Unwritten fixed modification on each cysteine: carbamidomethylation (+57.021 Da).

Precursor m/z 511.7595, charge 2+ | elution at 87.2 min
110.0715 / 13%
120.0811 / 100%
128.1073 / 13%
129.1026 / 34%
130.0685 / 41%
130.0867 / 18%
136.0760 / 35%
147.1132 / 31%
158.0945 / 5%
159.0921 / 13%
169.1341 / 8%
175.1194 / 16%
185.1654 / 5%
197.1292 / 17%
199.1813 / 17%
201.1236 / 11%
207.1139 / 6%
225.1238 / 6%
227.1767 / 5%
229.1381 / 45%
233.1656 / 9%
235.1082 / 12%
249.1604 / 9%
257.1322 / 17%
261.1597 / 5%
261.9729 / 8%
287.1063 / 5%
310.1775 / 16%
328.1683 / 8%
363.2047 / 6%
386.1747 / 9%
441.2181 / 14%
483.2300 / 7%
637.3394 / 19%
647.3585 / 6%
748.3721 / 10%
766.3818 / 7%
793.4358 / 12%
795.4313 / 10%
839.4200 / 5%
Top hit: [Delta:H(2)C(2)]-VMEPVMYK
Conf.: 85%
Modifications: an acetaldehyde adduct on the N-terminus; Precursor mass error: +6.6 ppm; Explained intensity: 43%; Bonds covered: 6 of 7; Taxon: Bombyx mori; Residues the ladder does not order: V1-M2
Annotation:
110.0715 / 13% <unassigned>
120.0811 / 100% <unassigned>
128.1073 / 13% <unassigned>
129.1026 / 34% <y1-H2O>
130.0685 / 41% <unassigned>
130.0867 / 18% <y1-NH3>
136.0760 / 35% <imm(Y)>
147.1132 / 31% <y1>
158.0945 / 5% <unassigned>
159.0921 / 13% <unassigned>
169.1341 / 8% <unassigned>
175.1194 / 16% <unassigned>
185.1654 / 5% <unassigned>
197.1292 / 17% <unassigned>
199.1813 / 17% <unassigned>
201.1236 / 11% <unassigned>
207.1139 / 6% <unassigned>
225.1238 / 6% <unassigned>
227.1767 / 5% <unassigned>
229.1381 / 45% <a2>
233.1656 / 9% <unassigned>
235.1082 / 12% <unassigned>
249.1604 / 9% <unassigned>
257.1322 / 17% <b2>
261.1597 / 5% <unassigned>
261.9729 / 8% <unassigned>
287.1063 / 5% <unassigned>
310.1775 / 16% <y2>
328.1683 / 8% <internal PVM>
363.2047 / 6% <unassigned>
386.1747 / 9% <b3>
441.2181 / 14% <y3>
483.2300 / 7% <b4>
637.3394 / 19% <y5>
647.3585 / 6% <unassigned>
748.3721 / 10% <y6-H2O>
766.3818 / 7% <y6>
793.4358 / 12% <unassigned>
795.4313 / 10% <unassigned>
839.4200 / 5% <unassigned>

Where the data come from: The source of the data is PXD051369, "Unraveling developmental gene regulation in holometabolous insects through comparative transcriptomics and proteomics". Origin (species): Bombyx mori. Sample details: material: whole animal; time: pupa, day 3 post-pupation; stage: pupa. Peptides were produced with trypsin as the protease. Precursors were fragmented using HCD; instrument: Orbitrap Exploris 480.